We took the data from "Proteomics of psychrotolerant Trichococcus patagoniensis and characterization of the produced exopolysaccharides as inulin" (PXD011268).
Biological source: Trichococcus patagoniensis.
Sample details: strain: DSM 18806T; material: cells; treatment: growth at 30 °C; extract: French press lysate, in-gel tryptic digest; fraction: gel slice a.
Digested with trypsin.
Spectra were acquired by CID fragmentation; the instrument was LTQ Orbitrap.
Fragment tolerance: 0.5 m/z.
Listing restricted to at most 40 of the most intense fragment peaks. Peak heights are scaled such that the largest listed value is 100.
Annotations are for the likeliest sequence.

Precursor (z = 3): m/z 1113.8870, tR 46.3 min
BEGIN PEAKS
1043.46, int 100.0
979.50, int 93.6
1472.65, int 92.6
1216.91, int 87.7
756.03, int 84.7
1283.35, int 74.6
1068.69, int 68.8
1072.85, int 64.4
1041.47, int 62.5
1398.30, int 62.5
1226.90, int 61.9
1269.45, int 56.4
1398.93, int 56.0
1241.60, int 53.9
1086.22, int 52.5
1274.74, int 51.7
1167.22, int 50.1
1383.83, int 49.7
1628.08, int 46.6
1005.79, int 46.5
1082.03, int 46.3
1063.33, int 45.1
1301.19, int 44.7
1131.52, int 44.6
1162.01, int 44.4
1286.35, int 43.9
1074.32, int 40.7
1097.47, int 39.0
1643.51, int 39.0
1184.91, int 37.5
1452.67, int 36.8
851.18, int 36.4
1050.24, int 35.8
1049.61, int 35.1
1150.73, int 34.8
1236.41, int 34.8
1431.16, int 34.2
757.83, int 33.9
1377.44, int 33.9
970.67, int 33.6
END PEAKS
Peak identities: y9 = 970.67; y12 = 1241.60; y20^2 = 1072.85; y25^2 = 1301.19; b20^2 = 1050.24; b24^2 = 1236.41
Match: VLINSPS[+27.9949]SQAGIGDLYNNNIASLTLGC[+57.0215]GSYGR
Probability: 0.10
Runners-up: VLINS[+27.9949]PSSQAGIGDLYNNNIASLTLGC[+57.0215]GSYGR (confidence 0.10); VLINSPSS[+27.9949]QAGIGDLYNNNIASLTLGC[+57.0215]GSYGR (confidence 0.10)
Too few site-determining ions to place the modification firmly.
Neutral mass: 3338.639 Da